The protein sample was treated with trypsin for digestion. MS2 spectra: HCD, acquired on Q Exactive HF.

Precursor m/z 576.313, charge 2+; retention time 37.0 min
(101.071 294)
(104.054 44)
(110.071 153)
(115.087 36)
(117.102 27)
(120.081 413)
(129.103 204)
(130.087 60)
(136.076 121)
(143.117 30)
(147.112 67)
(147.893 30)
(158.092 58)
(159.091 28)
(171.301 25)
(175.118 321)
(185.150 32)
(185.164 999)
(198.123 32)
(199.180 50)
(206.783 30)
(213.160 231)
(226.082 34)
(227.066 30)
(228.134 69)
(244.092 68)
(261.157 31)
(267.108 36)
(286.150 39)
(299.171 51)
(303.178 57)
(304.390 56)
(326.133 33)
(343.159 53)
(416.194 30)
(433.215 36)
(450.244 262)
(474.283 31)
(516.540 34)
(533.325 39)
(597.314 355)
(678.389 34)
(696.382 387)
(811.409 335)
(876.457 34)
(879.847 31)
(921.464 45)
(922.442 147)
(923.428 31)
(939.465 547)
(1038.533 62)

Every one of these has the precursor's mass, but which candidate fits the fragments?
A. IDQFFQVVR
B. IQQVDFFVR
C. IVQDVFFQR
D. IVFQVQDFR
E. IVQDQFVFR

Best fit: C

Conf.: near certain, 99%
Explained peaks:
175.118	y1
303.178	y2
450.244	y3
597.314	y4
696.382	y5
811.409	y6
939.465	y7
1038.533	y8
213.160	b2
158.092	y1-NH3
286.150	y2-NH3
433.215	y3-NH3
921.464	y7-H2O
922.442	y7-NH3
185.164	a2
228.134	internal-VQ
244.092	internal-QD
343.159	internal-VQD
101.071	Q immonium
120.081	F immonium